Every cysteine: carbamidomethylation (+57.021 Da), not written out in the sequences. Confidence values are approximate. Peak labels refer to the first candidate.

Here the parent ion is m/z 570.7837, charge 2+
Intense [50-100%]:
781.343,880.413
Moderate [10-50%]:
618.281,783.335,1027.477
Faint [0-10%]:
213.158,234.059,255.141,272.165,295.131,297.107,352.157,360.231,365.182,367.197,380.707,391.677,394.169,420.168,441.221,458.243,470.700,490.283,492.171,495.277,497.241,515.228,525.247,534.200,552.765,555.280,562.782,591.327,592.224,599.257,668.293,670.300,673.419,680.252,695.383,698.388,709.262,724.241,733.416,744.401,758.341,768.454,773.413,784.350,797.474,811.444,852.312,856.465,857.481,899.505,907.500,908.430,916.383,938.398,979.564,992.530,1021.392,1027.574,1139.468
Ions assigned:
255.141 → y2-NH3+
360.231 → b3+
441.221 → y3-NH3+
618.281 → y4+
781.343 → y5+
880.413 → y6+
1027.477 → y7+
Likeliest peptide: IFVYCWPR - near certain, 99%
Modifications: only the fixed ones
Formula: C56H77N13O11S
Theoretical neutral mass: 1139.5586 Da
Cleavages seen: 4 of 7

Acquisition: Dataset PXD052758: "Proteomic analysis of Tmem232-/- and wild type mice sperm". The sample is from Mus musculus. Recorded for this sample: material: sperm from caudal epididymis; time: 8 weeks old; multiplexed genotypes: Tmem232 knockout and wild type. Enzymatic digestion was performed using trypsin. The measurements were made on timsTOF Pro. Note that fragments of known charge are reported as if singly charged.